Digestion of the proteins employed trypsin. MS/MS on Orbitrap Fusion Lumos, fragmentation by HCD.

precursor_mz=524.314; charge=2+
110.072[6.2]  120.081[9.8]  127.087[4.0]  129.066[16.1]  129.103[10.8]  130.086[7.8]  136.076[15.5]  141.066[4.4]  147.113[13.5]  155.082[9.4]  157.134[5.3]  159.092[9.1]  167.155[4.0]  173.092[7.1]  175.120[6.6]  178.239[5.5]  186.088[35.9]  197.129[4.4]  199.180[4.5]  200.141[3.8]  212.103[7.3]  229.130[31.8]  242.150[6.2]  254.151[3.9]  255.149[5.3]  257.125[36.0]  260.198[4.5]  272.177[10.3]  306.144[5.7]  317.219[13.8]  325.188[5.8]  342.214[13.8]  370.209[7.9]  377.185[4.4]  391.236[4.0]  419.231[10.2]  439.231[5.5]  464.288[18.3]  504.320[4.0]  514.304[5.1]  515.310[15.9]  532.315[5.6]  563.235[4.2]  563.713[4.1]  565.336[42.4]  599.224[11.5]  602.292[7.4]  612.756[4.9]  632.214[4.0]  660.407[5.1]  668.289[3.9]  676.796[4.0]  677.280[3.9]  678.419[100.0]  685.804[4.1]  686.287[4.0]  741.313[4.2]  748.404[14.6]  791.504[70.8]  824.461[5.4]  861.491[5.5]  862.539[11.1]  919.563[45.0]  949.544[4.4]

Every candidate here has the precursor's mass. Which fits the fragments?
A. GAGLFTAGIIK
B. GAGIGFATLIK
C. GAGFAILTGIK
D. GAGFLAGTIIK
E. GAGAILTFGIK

The answer is E, GAGAILTFGIK. The counts of b and y ions that match are 6 for A, 6 for B, 7 for C, 6 for D and 13 for E.

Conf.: very high, 99%
Assignments: 120.081 immonium F | 129.066 b2 | 129.103 y1-H2O | 130.086 y1-NH3 | 147.113 y1 | 186.088 b3 | 229.130 a4 | 242.150 int. GAI | 257.125 b4 | 260.198 y2 | 306.144 int. TFG | 317.219 y3 | 342.214 a5 | 370.209 b5 | 419.231 int. LTFG | 464.288 y4 | 515.310 precursor-H2O 2+ | 565.336 y5 | 660.407 y6-H2O | 678.419 y6 | 791.504 y7 | 862.539 y8 | 919.563 y9